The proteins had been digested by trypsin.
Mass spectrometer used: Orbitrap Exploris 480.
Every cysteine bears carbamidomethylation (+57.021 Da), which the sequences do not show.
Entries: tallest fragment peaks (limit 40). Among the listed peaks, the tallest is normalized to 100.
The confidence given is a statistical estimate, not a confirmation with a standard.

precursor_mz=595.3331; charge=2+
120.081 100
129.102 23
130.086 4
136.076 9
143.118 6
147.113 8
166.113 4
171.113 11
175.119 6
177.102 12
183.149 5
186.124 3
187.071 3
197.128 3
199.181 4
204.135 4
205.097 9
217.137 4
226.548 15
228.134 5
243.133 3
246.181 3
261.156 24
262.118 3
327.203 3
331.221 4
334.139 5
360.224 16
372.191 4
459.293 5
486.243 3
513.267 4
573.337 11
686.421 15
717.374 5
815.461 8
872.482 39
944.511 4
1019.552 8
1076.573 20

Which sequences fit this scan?
1. LGFGELNVVGGK	0.99

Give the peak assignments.
Imm-F = 120.081; y1-H2O+ = 129.102; y1-NH3+ = 130.086; a2+ = 143.118; y1+ = 147.113; b2+ = 171.113; int GF-CO = 177.102; y2-H2O+ = 186.124; int GE = 187.071; y2+ = 204.135; int GF = 205.097; int LN = 228.134; int EL = 243.133; y3+ = 261.156; int GFG = 262.118; int LNV = 327.203; int FGE = 334.139; y4+ = 360.224; y5+ = 459.293; y6+ = 573.337; y7+ = 686.421; y8+ = 815.461; y9+ = 872.482; y10+ = 1019.552; y11+ = 1076.573

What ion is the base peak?
The m/z 120.081 peak is Imm-F, meaning the immonium ion of phenylalanine.

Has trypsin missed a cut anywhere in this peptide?
No missed sites.

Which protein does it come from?
Uncharacterized protein (Ferpe_0079, H9U9P8), residues 270 to 281.

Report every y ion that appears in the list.
y1, y2, y3, y4, y5, y6, y7, y8, y9, y10 and y11.